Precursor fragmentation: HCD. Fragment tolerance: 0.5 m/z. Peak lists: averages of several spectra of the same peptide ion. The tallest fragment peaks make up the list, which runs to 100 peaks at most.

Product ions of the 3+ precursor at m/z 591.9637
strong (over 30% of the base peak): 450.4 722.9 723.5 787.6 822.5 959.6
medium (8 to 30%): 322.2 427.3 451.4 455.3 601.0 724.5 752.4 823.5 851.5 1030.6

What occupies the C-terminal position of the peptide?
Lysine, written K.

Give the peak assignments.
450.4 is y3 | 723.5 is y6 | 822.5 is y7 | 959.6 is y8 | 1030.6 is y9 | 601.0 is y11++ | 722.9 is y13++ | 787.6 is y14++ | 451.4 is y3 M+1 | 724.5 is y6 M+1 | 823.5 is y7 M+1

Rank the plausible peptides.
SLEEDVAAHVTGDFRK
Conf.: 99%
Alternatives: none

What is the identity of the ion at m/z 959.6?
Ion y8 is the peak at m/z 959.6: the last 8 residues (HVTGDFRK), charge 1+.